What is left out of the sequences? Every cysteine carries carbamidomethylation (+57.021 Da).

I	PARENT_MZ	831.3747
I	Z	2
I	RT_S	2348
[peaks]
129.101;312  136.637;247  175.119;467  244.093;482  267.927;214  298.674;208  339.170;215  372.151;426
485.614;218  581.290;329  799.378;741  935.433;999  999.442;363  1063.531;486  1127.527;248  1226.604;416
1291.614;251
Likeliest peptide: DQQYKGM(+15.99)VDCFVR
Posterior probability: 99%
Modifications: oxidation on M7; Elemental formula: C70H108N20O23S2; Mass error: +0.7 ppm; Matched intensity: 60%; Bond coverage: 6 of 12; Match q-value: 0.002
What each peak is:
mz,ion
175.12,y1
244.09,b2
372.15,b3
581.29,y4
799.38,precursor-CH4SO(2+)
999.44,y8
1063.53,y9-CH4SO
1127.53,y9
1226.60,y10-CH4SO

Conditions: The peptides result from digestion with trypsin. Acquisition instrument: Q Exactive HF.